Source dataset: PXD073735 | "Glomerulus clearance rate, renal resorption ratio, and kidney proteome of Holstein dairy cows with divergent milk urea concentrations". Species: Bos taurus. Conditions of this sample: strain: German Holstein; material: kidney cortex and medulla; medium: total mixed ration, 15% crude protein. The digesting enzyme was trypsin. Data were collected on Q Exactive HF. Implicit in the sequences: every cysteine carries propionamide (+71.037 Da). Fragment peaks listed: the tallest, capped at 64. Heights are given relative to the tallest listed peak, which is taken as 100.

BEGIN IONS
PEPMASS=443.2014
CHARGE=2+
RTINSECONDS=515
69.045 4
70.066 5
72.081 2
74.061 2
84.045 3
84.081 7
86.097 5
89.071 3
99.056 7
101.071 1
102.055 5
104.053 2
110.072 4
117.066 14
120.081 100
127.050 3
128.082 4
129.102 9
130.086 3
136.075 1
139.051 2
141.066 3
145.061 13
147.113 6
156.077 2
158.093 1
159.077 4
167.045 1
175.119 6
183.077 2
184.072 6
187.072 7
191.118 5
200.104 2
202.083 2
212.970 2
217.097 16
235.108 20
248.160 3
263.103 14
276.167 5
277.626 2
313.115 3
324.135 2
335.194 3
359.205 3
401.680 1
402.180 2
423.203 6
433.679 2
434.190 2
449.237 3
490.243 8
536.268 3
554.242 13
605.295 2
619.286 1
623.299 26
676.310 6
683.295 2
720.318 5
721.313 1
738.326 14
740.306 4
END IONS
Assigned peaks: 147.113 [y1] | 248.160 [y2] | 335.194 [y3] | 449.237 [y4] | 536.268 [y5] | 623.299 [y6] | 738.326 [y7] | 263.103 [b2] | 129.102 [y1-H2O] | 130.086 [y1-NH3] | 605.295 [y6-H2O] | 720.318 [y7-H2O] | 235.108 [a2] | 74.061 [imm. T] | 84.081 [imm. K-NH3] | 120.081 [imm. F]
Best candidate: FDSSNSTK 99%
Modifications: none
Elemental formula: C36H56N10O16
Calculated monoisotopic mass: 884.3876 Da
Explained intensity: 52%
Backbone bonds with an ion: 7 of 7
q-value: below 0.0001
Protein: Glycogen phosphorylase, liver form (PYGL, Q0VCM4)
Taxon: Bos taurus
Order not fixed by the main ion series: none
Another precursor seems to contribute: GSGEMM[Oxidation]TR, charge 2, m/z 442.68; its peaks: 145.061 [b2] | 175.119 [y1] | 202.083 [b3] | 276.167 [y2] | 423.203 [y3] | 554.242 [y4] | 740.306 [y6]